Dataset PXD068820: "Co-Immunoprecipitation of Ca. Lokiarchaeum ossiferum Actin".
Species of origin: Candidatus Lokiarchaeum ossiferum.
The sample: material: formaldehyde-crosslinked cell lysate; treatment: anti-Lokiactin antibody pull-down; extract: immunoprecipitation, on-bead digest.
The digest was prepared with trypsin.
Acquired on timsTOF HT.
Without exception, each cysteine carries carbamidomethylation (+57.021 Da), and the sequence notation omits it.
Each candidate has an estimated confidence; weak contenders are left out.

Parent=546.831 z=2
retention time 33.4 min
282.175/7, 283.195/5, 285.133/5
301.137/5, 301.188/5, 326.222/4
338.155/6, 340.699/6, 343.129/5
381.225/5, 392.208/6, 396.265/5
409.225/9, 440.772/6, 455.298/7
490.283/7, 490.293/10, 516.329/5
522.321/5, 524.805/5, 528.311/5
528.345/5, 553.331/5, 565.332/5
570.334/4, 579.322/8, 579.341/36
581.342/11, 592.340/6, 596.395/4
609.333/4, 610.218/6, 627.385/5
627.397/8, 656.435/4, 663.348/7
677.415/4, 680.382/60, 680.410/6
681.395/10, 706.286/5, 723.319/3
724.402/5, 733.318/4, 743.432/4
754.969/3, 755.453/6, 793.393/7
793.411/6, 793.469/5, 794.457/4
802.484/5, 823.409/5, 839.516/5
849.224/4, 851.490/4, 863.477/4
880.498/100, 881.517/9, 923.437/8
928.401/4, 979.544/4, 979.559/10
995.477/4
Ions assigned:
409.225,y3 +HPR
522.321,y4 +L
579.341,y5 +G
680.382,y6 +T
340.699,y6^2+
793.469,y7 +I
880.498,y8 +S
979.559,y9 +V
490.283,y9^2+
392.208,y3-NH3
663.348,y6-NH3
863.477,y8-NH3
553.331,b6-H2O
Best candidate: IVSITGLHPR
Probability: 0.99
Chemical formula: C49H85N15O13; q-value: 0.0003; From protein: Bifunctional protein GlmU (NEF87_004331, A0ABY6HZN9); Location: 150-159; Species: Candidatus Lokiarchaeum; Observed mass: 1091.647 Da; Residues whose order the peaks leave open: H8-R10